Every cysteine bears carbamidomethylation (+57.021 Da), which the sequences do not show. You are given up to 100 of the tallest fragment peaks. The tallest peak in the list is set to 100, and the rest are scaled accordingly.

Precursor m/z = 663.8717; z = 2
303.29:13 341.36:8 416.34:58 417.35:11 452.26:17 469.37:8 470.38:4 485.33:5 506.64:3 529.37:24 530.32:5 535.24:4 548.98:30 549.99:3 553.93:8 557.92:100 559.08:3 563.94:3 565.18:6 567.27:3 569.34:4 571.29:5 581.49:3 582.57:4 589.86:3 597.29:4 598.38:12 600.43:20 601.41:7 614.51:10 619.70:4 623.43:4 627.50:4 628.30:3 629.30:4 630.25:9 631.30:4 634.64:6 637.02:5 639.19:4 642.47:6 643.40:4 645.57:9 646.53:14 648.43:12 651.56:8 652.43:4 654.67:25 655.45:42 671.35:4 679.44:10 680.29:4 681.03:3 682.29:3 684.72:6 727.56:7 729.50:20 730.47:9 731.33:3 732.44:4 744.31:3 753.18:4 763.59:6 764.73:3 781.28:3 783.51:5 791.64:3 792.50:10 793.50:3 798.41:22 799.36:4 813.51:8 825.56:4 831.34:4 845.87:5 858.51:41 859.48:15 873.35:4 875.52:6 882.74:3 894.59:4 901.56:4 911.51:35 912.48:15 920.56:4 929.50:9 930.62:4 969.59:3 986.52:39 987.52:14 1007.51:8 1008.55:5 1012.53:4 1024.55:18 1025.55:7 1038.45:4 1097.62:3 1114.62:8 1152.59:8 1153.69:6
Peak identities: y2 (303.29), y3 (416.34), y4 (529.37), y5 (600.43), y6 (729.50), y7 (858.51), y8 (929.50), y9 (986.52), y10 (1114.62), y10++ (557.92), y11++ (614.51), b3 (341.36), b5 (469.37), b6 (598.38), b8 (798.41), b9 (911.51), b10 (1024.55), b11 (1152.59), y10-NH3 (1097.62), y10-H2O++ (548.98), b5-NH3 (452.26), b9-NH3 (894.59), y3 isotope (417.35), y4 isotope (530.32), y5 isotope (601.41), y6 isotope (730.47), b8 isotope (799.36), y7 isotope (859.48), y8 isotope (930.62), y9 isotope (987.52), b10 isotope (1025.55), b11 isotope (1153.69)
Peptide matches: {"VLQGAEEAILQR": "secure, 99%"}
Formula: C57H99N17O19; Bonds covered: 11 of 11; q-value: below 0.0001; Protein match: Synaptojanin-2-binding protein (A0A8W8HTR8); Protein's organism: Magallana gigas; Residues the ladder does not order: none

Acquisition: Sample: Magallana gigas. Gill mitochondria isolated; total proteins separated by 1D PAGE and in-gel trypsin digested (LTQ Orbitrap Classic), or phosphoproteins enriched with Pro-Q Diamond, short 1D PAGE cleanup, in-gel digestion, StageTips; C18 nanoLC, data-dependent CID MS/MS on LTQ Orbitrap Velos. Recorded for this sample: material: gill mitochondria; extract: phosphoprotein-enriched mitochondrial proteins. Protease: trypsin. The fragment scans are low resolution (about ±0.5 m/z).